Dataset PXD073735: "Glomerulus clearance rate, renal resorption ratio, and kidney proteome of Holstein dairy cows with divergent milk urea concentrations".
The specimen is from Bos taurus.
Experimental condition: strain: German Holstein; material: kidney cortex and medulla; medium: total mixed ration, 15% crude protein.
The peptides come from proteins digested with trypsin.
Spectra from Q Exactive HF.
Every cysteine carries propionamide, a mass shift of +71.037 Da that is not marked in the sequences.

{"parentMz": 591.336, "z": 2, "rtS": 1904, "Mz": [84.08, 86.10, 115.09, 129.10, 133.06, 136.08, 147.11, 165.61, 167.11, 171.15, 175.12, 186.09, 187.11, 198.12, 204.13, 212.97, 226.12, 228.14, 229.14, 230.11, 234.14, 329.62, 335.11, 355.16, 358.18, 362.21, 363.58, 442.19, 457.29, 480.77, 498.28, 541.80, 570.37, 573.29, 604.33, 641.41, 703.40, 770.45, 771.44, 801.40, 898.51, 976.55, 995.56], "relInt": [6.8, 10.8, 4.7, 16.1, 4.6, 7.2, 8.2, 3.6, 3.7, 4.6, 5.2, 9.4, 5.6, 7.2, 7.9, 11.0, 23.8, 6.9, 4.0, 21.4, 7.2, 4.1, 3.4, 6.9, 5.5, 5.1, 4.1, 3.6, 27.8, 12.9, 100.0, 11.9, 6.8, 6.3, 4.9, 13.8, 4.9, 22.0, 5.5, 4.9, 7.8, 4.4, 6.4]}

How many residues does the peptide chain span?
It contains 11 residues.

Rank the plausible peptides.
VSPQEALPGRK
Certainty: 99%

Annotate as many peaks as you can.
- imm. K-NH3, 84.08
- imm. L/I, 86.10
- y1-H2O, 129.10
- y1, 147.11
- b2, 187.11
- PQ-CO internal, 198.12
- PQ internal, 226.12
- PQE internal, 355.16
- SPQE internal, 442.19
- y4, 457.29
- y9^2+, 498.28
- y10^2+, 541.80
- y5, 570.37
- y6, 641.41
- y7, 770.45
- y8, 898.51
- y9, 995.56

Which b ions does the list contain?
b2.

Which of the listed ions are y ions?
y1, y4, y5, y6, y7, y8, y9 and y10.